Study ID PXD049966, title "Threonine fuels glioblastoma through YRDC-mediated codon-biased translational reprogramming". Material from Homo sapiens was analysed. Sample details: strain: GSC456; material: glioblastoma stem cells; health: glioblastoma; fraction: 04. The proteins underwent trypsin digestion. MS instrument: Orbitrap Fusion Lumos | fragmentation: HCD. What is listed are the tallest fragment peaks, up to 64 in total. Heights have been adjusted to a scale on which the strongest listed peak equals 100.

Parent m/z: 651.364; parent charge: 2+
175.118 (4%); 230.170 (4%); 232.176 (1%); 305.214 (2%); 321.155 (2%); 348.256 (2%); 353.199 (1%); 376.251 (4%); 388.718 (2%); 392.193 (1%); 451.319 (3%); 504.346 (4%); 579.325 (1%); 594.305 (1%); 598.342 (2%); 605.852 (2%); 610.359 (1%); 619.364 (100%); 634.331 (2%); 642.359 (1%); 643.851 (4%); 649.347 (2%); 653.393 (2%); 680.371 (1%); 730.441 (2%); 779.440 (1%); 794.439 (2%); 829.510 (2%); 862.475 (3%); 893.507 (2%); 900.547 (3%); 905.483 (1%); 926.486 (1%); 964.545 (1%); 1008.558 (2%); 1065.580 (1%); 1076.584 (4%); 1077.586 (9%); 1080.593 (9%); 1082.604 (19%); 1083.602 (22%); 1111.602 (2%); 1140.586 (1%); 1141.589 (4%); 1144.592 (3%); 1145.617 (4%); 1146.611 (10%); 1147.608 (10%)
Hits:
1) [TMTpro]-AM[Oxidation]VTAVAYR - 0.90
Mods: a TMTpro tag on the N-terminus and oxidation on M2 | Chemical formula: C51[13C]7H97N13[15N]2O16S | Theoretical neutral mass: 1300.7134 Da | Explained intensity: 50% | Bond coverage: 8 of 8 | Precursor neutral mass: 1300.713 Da | Cleavage: one end was not made by the enzyme
Fragment assignments:
| m/z | ion |
|---|---|
| 175.118 | y1 |
| 579.325 | y5 |
| 680.371 | y6 |
| 779.440 | y7 |
| 376.251 | b1 |
| 794.439 | b5 |
| 893.507 | b6 |
| 964.545 | b7 |
| 321.155 | y2-NH3 |
| 392.193 | y3-NH3 |
| 862.475 | y8-CH4SO |
| 730.441 | b5-CH4SO |
| 829.510 | b6-CH4SO |
| 900.547 | b7-CH4SO |
| 348.256 | a1 |
| 619.364 | precursor-CH4SO^2 |
| 642.359 | precursor-H2O^2 |
| 305.214 | whole tag |